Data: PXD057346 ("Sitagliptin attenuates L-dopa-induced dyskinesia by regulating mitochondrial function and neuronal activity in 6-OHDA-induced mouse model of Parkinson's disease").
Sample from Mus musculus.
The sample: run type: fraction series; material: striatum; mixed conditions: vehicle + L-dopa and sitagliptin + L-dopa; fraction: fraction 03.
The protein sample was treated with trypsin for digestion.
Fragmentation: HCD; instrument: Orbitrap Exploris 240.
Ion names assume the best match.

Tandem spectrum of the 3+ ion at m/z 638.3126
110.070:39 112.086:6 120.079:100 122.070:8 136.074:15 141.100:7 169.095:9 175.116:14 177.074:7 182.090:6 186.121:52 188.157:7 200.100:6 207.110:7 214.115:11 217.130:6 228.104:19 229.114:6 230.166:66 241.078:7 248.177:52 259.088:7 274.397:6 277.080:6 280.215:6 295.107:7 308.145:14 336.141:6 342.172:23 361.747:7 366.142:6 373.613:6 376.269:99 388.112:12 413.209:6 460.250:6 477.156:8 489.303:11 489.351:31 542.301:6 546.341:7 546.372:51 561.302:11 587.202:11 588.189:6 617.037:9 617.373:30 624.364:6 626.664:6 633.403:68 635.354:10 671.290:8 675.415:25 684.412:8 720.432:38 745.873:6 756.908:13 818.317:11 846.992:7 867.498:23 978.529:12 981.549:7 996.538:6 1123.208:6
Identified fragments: 376.269 is y(1) +K[+229.1629], 489.351 is y(2) +L, 546.372 is y(3) +G, 633.403 is y(4) +S, 720.432 is y(5) +S, 867.498 is y(6) +F, 996.538 is y(7) +E, 214.115 is b(2) +NV, 342.172 is b(3) +Q, 413.209 is b(4) +A, 671.290 is b(6) +EE, 818.317 is b(7) +M[+15.9949], 978.529 is y(7)-H2O, 186.121 is a(2), 200.100 is internal QA, 229.114 is internal VE, 241.078 is internal EE-H2O, 259.088 is internal EE, 277.080 is internal EM[+15.9949], 477.156 is internal AEEM[+15.9949], 120.079 is imm. F, 230.166 is intact tag
Interpretation: NVQAEEM[+15.9949]VEFSSGLK[+229.1629]
Confidence: firm, 99%
Elemental formula: C79[13C]4H134N19[15N]O29S
Monoisotopic mass: 1911.9451 Da
Mass error: -15.2 ppm
Cleavages seen: 12 of 14
Observed mass: 1911.916 Da
Order not fixed by the main ion series: N1-V2